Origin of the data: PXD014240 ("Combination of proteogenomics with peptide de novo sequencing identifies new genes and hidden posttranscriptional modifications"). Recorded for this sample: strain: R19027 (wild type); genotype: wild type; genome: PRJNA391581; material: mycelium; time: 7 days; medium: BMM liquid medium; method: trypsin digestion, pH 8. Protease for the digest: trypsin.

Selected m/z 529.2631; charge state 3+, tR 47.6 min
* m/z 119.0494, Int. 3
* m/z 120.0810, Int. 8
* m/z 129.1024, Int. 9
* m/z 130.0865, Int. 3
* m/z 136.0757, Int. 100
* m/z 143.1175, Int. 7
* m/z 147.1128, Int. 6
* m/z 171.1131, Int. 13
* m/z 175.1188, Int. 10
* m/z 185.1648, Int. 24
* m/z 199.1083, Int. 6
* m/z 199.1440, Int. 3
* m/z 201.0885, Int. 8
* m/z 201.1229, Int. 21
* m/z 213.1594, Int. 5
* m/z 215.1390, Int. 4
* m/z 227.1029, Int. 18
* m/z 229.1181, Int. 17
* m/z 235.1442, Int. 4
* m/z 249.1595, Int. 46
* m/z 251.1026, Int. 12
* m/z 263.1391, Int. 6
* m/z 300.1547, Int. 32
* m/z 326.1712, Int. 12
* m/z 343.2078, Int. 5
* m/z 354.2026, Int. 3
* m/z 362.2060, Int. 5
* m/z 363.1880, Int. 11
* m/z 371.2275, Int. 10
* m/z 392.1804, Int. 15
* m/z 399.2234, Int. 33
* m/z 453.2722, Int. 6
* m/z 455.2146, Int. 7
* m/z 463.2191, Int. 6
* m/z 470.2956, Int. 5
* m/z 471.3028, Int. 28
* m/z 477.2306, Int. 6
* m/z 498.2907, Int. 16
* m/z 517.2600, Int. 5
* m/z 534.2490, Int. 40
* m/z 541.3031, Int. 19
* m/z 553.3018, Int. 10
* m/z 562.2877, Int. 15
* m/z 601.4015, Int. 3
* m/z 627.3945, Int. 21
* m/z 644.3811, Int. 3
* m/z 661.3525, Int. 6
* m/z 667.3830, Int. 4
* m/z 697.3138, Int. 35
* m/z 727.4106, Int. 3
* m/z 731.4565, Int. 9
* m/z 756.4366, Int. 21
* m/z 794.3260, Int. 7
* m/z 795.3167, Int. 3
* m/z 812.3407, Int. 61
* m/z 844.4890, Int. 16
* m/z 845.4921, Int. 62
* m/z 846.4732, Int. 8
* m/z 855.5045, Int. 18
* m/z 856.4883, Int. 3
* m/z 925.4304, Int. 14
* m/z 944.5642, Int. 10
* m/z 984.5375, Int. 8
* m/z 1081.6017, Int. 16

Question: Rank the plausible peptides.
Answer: VAEVVYIDYGNSEK
Estimated probability: 99%

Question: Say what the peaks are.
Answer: 136.0757 -> immonium Y, 812.3407 -> y7, 534.2490 -> y5, 697.3138 -> y6, 399.2234 -> b4, 300.1547 -> b3, 201.1229 -> internal EV-CO, 756.4366 -> b7-H2O, 229.1181 -> internal EV, 498.2907 -> b5, 925.4304 -> y8, 171.1131 -> b2, 363.1880 -> y3, 371.2275 -> a4, 129.1024 -> y1-H2O, 201.0885 -> internal AE, 794.3260 -> y7-H2O, 143.1175 -> a2, 463.2191 -> y8++, 661.3525 -> b6, 147.1128 -> y1, 477.2306 -> y4, 263.1391 -> internal VY, 362.2060 -> internal VVY, 470.2956 -> a5, 235.1442 -> internal VY-CO, 199.1440 -> internal VV, 130.0865 -> y1-NH3, 795.3167 -> y7-NH3
Likely interfering peptide: YIDIPEVEGVPARK, 3+, precursor 529.29. Ions: 392.1804 -> b3, 471.3028 -> y4, 627.3945 -> y6, 855.5045 -> y8, 1081.6017 -> y10